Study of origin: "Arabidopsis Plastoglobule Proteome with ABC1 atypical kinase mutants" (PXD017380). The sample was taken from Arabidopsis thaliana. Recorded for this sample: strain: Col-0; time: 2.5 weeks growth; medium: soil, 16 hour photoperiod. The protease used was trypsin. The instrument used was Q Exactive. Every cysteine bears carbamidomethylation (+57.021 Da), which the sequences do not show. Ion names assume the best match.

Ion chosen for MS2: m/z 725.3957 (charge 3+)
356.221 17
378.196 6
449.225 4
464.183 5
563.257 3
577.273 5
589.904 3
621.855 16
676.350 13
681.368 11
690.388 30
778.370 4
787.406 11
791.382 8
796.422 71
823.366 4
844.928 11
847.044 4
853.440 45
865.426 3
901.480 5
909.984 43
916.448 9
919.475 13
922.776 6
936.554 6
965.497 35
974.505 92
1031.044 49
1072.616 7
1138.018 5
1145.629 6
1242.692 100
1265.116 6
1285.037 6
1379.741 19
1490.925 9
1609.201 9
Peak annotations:
- 356.221: b3
- 449.225: y4
- 563.257: y5
- 621.855: y11 2+
- 676.350: y6
- 681.368: y12-H2O 2+
- 690.388: y12 2+
- 787.406: y14-H2O 2+
- 791.382: y7
- 796.422: y14 2+
- 844.928: y15-NH3 2+
- 853.440: y15 2+
- 901.480: y16-NH3 2+
- 909.984: y16 2+
- 919.475: y8
- 965.497: y17-H2O 2+
- 974.505: y17 2+
- 1031.044: y18 2+
- 1145.629: y10
- 1242.692: y11
- 1379.741: y12
Putative IDs:
#1 ILEINPDHPIIKDLNAACK (0.99)
Mods: only the fixed ones
Elemental formula: C96H160N26O29S
Mass error: +4.0 ppm
Intensity explained: 86%
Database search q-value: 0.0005
Precursor neutral mass: 2173.165 Da